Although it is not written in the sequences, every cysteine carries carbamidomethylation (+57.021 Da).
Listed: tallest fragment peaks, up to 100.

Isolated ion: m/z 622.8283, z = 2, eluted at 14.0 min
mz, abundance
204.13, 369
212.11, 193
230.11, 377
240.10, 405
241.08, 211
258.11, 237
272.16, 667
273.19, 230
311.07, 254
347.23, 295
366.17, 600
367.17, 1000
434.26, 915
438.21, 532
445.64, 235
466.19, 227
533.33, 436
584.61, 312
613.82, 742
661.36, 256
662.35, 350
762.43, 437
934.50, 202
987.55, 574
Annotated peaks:
a2 230.11
b2-H2O 240.10
b2-NH3 241.08
b2 258.11
y2 347.23
y3 434.26
b5-NH3 466.19
y4 533.33
parent-H2O++ 613.82
y6 762.43
y9 987.55
Plausible peptides:
* QEGPATQVSK[Lactyl]K (80%)
* QEGPATQVSKK[Lactyl] (5%)
The site of the modification is ambiguous.
Taxon: Homo sapiens; Precursor neutral mass: 1243.642 Da

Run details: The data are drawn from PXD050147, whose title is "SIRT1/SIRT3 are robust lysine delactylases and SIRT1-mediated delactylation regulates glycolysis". Species sampled: Homo sapiens. Sample conditions: strain: HepG2; material: cells; health: hepatoblastoma; genotype: wild type; extract: lysine lactylation peptide enrichment (pan anti-Kla). Proteins were subjected to digestion with trypsin. Fragment spectra were generated by HCD and measured on Q Exactive HF.